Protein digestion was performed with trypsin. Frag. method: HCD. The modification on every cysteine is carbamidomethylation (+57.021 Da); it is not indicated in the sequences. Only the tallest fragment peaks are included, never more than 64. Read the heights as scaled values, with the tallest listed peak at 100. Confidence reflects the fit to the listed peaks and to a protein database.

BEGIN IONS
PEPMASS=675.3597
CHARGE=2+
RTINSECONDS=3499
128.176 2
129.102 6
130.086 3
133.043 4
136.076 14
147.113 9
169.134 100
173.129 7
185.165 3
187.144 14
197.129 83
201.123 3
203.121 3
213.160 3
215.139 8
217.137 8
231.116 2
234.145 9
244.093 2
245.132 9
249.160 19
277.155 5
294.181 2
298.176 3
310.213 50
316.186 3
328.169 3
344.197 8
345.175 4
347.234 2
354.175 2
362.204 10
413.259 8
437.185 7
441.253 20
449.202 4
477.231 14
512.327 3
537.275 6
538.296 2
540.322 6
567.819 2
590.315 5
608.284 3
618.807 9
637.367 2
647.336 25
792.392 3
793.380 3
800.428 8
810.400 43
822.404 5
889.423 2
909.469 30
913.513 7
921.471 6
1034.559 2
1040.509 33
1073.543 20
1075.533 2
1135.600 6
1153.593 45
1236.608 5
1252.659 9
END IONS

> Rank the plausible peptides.
PVLMVYGLDQSK (99%)

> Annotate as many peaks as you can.
m/z 147.113: y1
m/z 234.145: y2
m/z 362.204: y3
m/z 477.231: y4
m/z 590.315: y5
m/z 647.336: y6
m/z 810.400: y7
m/z 909.469: y8
m/z 1040.509: y9
m/z 1153.593: y10
m/z 1252.659: y11
m/z 197.129: b2
m/z 310.213: b3
m/z 441.253: b4
m/z 540.322: b5
m/z 129.102: y1-H2O
m/z 130.086: y1-NH3
m/z 344.197: y3-H2O
m/z 345.175: y3-NH3
m/z 792.392: y7-H2O
m/z 793.380: y7-NH3
m/z 169.134: a2
m/z 413.259: a4
m/z 512.327: a5
m/z 185.165: int. VL-CO
m/z 203.121: int. MV-CO
m/z 213.160: int. VL
m/z 217.137: int. LM-CO
m/z 231.116: int. MV
m/z 244.093: int. DQ
m/z 245.132: int. LM
m/z 449.202: int. YGLD
m/z 136.076: immonium Y

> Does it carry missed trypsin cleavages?
None were missed.

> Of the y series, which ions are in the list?
y1, y2, y3, y4, y5, y6, y7, y8, y9, y10 and y11.

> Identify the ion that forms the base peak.
m/z: 169.134 | Ion: a2 | Description: the first 2 residues (PV), charge 1+, minus CO

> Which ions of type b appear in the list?
b2, b3, b4 and b5.